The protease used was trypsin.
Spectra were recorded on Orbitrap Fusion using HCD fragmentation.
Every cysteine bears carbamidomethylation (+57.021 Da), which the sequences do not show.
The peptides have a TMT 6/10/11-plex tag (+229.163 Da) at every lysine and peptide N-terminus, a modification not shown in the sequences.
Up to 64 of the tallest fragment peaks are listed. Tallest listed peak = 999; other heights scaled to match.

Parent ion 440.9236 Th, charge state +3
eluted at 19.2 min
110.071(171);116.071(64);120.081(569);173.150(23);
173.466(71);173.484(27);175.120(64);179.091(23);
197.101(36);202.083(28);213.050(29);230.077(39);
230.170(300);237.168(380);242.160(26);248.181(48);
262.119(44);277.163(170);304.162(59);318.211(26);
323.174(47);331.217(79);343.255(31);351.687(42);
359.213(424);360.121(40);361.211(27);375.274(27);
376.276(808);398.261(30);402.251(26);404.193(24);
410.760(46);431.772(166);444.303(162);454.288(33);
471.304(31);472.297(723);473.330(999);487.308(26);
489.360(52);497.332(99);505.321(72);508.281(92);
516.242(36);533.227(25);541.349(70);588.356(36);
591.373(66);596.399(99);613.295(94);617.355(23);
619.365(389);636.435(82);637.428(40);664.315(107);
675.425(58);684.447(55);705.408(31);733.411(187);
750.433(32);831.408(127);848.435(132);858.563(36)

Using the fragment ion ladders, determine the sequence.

The precursor m/z of 440.9236 at charge 3+ translates to a neutral mass of 1319.749 Da.

The y series is read from the C-terminus and starts from water plus a proton (19.018):
y1 376.276: +357.258 = K(+229.16)
y2 473.330: +97.054 = P
y3 588.356: +115.026 = D
From: last y ion; to: whole peptide (MH+); difference: 732.40 = a gap, left open

Start at 1.007 (a proton) and follow the b series from the N-terminus:
b1 359.213: +358.206 = E with the terminal +229.16
b2 472.297: +113.084 = L/I
b3 619.365: +147.068 = F
b4 733.411: +114.046 = N
b5 848.435: +115.024 = D
Taking water and the last b ion from MH+ leaves 454.31 = a mass that would fit K(+229.16) + P

The peptide that matches is EIFNDPK, with a calculated mass of 1319.749 Da. Telling L from I takes more than these masses.

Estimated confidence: 98%
Peaks accounted for:
120.081: Imm-F
202.083: internal ND-CO
230.077: internal ND
230.170: whole tag
237.168: y2++
262.119: internal FN
331.217: a1
359.213: b1
376.276: y1
444.303: a2
454.288: b2-H2O
472.297: b2
473.330: y2
588.356: y3
591.373: a3
619.365: b3
733.411: b4
831.408: b5-NH3
848.435: b5